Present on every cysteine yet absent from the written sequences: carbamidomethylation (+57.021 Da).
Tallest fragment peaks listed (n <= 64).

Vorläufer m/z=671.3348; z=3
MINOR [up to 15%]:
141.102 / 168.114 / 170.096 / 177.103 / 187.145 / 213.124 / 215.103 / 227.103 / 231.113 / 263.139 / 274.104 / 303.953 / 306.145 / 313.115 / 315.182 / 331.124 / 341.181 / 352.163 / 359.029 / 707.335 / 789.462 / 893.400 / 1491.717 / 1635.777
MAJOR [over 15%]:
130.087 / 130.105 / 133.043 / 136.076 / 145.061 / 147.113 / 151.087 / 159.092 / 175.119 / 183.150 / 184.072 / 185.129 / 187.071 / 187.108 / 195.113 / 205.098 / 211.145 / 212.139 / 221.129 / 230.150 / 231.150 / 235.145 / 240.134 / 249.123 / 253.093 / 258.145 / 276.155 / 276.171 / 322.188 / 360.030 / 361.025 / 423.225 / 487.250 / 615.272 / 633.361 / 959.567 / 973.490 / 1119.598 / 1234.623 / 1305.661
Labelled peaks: 147.113 y_1, 276.155 y_2, 423.225 y_3, 633.361 y_5, 789.462 y_6, 959.567 y_8, 1119.598 y_9, 1234.623 y_10, 1305.661 y_11, 1491.717 y_13, 1635.777 y_15, 230.150 b_2, 707.335 b_7, 893.400 b_9, 130.087 y_1-NH3, 258.145 y_2-H2O, 212.139 b_2-H2O, 213.124 b_2-NH3, 274.104 internal-SGE, 306.145 internal-TFG, 331.124 internal-GSGE, 133.043 Imm-C(cam)
Peptide call: KTFGSGEADCGLRPLFEK
Match confidence: very high, 99%
Formula: C88H138N24O28S; Calculated mass: 2010.9833 Da; Precursor error: -0.4 ppm; Explained intensity: 42%; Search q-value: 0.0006; Protein: Prothrombin (F2, F7BFJ1); Position in protein: 327-344; Species: Equus caballus; Termini: one end was not made by the enzyme; Order taken from the database: K1-T2, G4-S5, G6-E7, G11-L12, P14-L15

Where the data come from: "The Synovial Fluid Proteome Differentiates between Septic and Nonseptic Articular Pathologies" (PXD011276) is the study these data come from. The material is from Equus caballus. Recorded for this sample: material: synovial fluid; health: osteochondrosis; extract: ProteoMiner low-abundance protein enrichment, on-bead tryptic digest. Digestion protease: trypsin. Analysis was carried out on Q Exactive.